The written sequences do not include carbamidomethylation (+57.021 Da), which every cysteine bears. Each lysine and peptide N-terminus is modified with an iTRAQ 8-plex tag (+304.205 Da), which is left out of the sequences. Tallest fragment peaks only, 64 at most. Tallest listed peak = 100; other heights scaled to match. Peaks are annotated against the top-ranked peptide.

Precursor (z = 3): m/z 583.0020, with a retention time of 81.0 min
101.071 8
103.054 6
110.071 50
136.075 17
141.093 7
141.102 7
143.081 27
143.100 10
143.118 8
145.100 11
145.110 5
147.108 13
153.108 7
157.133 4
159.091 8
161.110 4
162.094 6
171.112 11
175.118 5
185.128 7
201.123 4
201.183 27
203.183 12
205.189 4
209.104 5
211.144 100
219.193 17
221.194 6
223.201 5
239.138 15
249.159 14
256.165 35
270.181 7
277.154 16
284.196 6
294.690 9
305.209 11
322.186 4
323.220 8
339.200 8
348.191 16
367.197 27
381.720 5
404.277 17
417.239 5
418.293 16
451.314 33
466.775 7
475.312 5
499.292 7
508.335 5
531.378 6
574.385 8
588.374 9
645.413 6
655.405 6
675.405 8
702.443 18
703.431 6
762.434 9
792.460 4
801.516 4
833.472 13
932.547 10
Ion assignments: imm. H 110.07, imm. Y 136.08, y2^2 294.69, cleaved tag 305.21, LAY internal 348.19, y4^2 381.72, y5^2 417.24, y1 451.31, y6^2 466.78, y2 588.37, y3 675.41, y4 762.43, y5 833.47, y6 932.55
Best hit: YLAYVASSHK
Probability: 0.98
Modified residues: only the fixed ones; Elemental formula: C67[13C]14H127N19[15N]2O21; Calculated monoisotopic mass: 1745.9926 Da; Precursor mass error: -4.8 ppm; Explained intensity: 26%; Cleavages seen: 6 of 9; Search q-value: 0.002; Species: Homo sapiens; Precursor neutral mass: 1745.984 Da; Cleavage: one end was not made by the enzyme; Order taken from the database: Y1-Y4

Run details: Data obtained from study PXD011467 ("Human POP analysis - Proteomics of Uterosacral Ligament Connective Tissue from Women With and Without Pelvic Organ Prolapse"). The specimen is from Homo sapiens. Sample details: material: uterosacral ligament connective tissue. Enzyme used for proteolysis: trypsin. For these measurements the instrument was Q Exactive.